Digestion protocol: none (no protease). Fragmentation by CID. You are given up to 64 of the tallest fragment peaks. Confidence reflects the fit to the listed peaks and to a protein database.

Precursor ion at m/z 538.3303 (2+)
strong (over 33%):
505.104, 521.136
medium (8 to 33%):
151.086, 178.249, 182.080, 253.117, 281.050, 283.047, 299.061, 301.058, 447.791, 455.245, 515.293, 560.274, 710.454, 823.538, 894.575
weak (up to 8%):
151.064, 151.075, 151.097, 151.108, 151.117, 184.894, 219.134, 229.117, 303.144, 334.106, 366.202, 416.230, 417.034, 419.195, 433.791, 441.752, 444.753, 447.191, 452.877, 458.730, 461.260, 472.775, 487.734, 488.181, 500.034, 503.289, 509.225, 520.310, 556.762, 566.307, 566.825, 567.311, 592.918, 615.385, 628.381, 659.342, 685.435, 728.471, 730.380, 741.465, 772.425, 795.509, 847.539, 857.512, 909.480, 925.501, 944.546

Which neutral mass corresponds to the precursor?
The m/z less the proton mass (1.00728), all multiplied by 2, is 1074.646 Da.

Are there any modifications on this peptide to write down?
No, there is none to report.

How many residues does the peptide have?
9 amino acid residues.

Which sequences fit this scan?
VEVRLLLAY (confidence 0.98)

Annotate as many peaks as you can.
182.080  y1 +Y
253.117  y2 +A
366.202  y3 +L
847.539  y7
229.117  b2 +VE
710.454  b6
823.538  b7 +L
894.575  b8 +A
447.791  b8^2+

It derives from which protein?
Integrator complex subunit 4 (INTS4, Q96HW7), residues 909 to 917.

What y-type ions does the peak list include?
y1, y2, y3 and y7.